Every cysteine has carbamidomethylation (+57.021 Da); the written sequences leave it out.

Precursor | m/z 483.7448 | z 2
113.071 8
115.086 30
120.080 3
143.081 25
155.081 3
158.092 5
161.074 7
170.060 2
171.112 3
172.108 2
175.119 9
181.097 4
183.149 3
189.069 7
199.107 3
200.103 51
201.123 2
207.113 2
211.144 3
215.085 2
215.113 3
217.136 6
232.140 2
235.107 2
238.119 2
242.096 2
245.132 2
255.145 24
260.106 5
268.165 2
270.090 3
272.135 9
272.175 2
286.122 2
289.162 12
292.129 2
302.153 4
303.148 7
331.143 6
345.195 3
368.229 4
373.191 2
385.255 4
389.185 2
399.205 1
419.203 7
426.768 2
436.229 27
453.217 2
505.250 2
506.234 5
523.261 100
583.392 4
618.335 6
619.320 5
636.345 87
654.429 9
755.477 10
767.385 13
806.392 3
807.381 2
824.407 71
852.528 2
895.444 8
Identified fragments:
y5: 523.261
y6: 636.345
y8: 824.407
b3: 200.103
a2: 115.086
y4: 436.229
b2: 143.081
y7: 767.385
y3: 289.162
y3-NH3: 272.135
y1: 175.119
y9: 895.444
y4-NH3: 419.203
a4: 303.148
int(GM): 189.069
int(GM-CO): 161.074
b4: 331.143
y6-H2O: 618.335
int(ML-CO): 217.136
int(AGM): 260.106
y1-NH3: 158.092
y5-NH3: 506.234
y6-NH3: 619.320
int(GML): 302.153
y2-NH3: 215.113
imm F: 120.080
y8-H2O: 806.392
int(SF-CO): 207.113
y5-H2O: 505.250
int(SF): 235.107
y8-NH3: 807.381
int(LS): 201.123
int(ML): 245.132
int(GMLS): 389.185
int(AGML): 373.191
int(SFG): 292.129
y2: 232.140
a3: 172.108
Best hit: AAGMLSFGGR [secure, 99%]
Modified residues: none
Formula: C41H67N13O12S
Precursor mass error: -0.2 ppm
Share of listed intensity explained: 83%
Backbone bonds with an ion: 9 of 9
Protein match: Actin-related protein 2/3 complex subunit 1B (ARPC1B, O15143)
Residues: 275-284
Taxon: Homo sapiens
Probably mixed in: LPTAVVPLR (2+), giving b2 211.144, y3 385.255, y5 583.392, y6 654.429, y7 755.477, y8 852.528

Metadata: Material from Homo sapiens was analysed. Conditions of this sample: clinical group: histologically normal; time: adult; material: B cells; extract: basic reversed-phase peptide fractionation; method: basic reversed-phase fractionation, LTQ Orbitrap Elite; fraction: 18. Fragmentation type: HCD.